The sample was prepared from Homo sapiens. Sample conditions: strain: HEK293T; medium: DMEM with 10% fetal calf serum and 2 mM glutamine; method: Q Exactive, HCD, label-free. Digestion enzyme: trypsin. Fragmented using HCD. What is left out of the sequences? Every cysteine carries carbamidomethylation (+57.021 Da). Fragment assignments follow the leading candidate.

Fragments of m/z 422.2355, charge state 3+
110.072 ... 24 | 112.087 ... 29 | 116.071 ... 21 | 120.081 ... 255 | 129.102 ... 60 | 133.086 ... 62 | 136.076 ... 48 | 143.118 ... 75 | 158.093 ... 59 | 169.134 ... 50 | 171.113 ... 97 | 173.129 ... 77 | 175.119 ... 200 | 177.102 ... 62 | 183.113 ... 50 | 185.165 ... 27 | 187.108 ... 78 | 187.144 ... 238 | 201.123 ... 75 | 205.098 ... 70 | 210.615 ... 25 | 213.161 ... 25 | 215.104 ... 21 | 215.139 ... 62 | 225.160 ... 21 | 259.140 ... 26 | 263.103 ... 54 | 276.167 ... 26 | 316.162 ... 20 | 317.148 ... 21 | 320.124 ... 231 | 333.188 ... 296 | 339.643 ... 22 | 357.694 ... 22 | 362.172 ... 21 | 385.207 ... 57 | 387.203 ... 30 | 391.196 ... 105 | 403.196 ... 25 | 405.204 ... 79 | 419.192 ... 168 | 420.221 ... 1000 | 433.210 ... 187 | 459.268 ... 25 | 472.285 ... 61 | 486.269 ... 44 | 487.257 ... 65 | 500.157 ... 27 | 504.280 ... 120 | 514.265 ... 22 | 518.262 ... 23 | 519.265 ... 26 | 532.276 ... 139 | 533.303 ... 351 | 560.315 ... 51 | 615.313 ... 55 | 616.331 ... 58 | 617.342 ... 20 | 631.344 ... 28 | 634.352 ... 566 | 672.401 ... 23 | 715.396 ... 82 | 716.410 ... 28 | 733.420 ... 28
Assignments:
y1	175.119
y2	276.167
y3	333.188
y4	420.221
y4(2+)	210.615
y5	533.303
y6	634.352
y7	733.420
b2	171.113
b4	433.210
b5	532.276
b6	631.344
y1-NH3	158.093
y2-NH3	259.140
y3-NH3	316.162
y4-NH3	403.196
b5-H2O	514.265
a2	143.118
a5	504.280
int VT-CO	173.129
int GF-CO	177.102
int VT-H2O	183.113
int DV-CO	187.108
int TL-CO	187.144
int VT	201.123
int GF	205.098
int DV	215.104
int TL	215.139
int FD	263.103
int GFD	320.124
int FDV	362.172
int GFDV	419.192
immonium R-NH3	112.087
immonium F	120.081
Leading candidate: IGFDVVTLSGTR, very high, 99%
Mods: none
Molecular formula: C56H93N15O18
Theoretical neutral mass: 1263.6823 Da
Mass error: +1.9 ppm
Share of listed intensity explained: 79%
Protein match: Cancer-related nucleoside-triphosphatase (NTPCR, Q9BSD7)
Organism: Homo sapiens
Precursor neutral mass: 1263.685 Da